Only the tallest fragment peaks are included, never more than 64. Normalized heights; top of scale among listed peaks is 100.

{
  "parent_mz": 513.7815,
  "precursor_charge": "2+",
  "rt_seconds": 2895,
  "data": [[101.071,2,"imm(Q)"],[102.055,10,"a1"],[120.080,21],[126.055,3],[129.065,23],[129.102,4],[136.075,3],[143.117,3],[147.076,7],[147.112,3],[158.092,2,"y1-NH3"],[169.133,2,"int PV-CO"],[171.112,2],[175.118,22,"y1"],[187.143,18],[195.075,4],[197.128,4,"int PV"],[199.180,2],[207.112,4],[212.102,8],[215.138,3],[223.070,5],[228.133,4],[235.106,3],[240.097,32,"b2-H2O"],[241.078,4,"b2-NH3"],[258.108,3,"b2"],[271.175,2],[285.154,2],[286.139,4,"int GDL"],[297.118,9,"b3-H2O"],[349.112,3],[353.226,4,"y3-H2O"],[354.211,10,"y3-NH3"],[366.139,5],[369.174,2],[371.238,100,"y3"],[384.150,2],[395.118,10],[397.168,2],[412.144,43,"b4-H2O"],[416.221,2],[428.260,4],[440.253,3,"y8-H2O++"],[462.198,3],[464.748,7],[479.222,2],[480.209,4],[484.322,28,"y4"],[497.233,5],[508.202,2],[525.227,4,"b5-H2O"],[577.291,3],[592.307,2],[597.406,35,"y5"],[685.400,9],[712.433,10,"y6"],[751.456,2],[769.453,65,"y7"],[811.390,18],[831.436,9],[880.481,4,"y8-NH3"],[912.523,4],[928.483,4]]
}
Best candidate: EQGDLIPVR
Conf.: high
PTMs: none | Molecular formula: C44H75N13O15 | Mass error: -2.1 ppm | Intensity explained: 64% | Bonds covered: 6 of 8 | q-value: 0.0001 | Observed mass: 1025.548 Da

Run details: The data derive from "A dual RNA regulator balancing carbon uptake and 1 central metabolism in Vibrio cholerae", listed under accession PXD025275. The sample comes from Vibrio cholerae O1 biovar El Tor str. N16961. The sample: material: cell lysate immunoprecipitate; genotype: wild type with SPA-tagged vcdP over-expression plasmid; treatment: anti-FLAG pull-down; medium: LB; time: mid-log phase. Proteolytic enzyme: trypsin. MS instrument: Q Exactive Plus | fragmentation: HCD.